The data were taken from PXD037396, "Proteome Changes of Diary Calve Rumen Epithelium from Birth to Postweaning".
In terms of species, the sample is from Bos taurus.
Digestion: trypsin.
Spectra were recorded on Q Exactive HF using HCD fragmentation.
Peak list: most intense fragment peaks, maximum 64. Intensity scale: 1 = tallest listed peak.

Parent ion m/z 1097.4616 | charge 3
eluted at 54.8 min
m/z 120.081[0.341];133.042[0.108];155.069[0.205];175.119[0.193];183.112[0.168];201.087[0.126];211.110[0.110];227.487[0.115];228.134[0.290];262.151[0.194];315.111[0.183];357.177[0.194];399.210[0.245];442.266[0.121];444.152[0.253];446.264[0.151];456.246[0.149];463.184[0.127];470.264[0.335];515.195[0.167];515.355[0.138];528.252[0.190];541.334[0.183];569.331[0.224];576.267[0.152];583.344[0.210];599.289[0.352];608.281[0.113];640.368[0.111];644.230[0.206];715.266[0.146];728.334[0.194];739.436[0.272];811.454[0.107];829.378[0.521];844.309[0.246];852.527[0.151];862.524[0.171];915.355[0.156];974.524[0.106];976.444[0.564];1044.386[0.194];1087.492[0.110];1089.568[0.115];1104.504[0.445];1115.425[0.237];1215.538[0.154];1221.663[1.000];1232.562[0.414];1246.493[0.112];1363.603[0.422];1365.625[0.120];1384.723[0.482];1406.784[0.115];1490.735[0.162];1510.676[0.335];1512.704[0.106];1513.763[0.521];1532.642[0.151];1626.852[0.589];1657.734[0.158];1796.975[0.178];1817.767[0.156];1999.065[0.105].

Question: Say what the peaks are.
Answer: y1 175.12, y2 262.15, y3 399.21, y4 528.25, y5 599.29, y6 728.33, y7 829.38, y8 976.44, y9 1104.50, y10 1232.56, y11 1363.60, y12 1510.68, y13 1657.73, y14 1817.77, b2 228.13, y9-NH3 1087.49, y10-NH3 1215.54, y10-NH3++ 608.28, b2-NH3 211.11, internal-PGC[Carbamidomethyl] 315.11, internal-PGC[Carbamidomethyl]E 444.15, internal-PGC[Carbamidomethyl]EAE 644.23, F immonium 120.08, C(cam) immonium 133.04

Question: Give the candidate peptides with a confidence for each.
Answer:
1) LNPGC[Carbamidomethyl]EAEAEAEAMC[Carbamidomethyl]FFMQQFTEAEHSR (confidence 99%)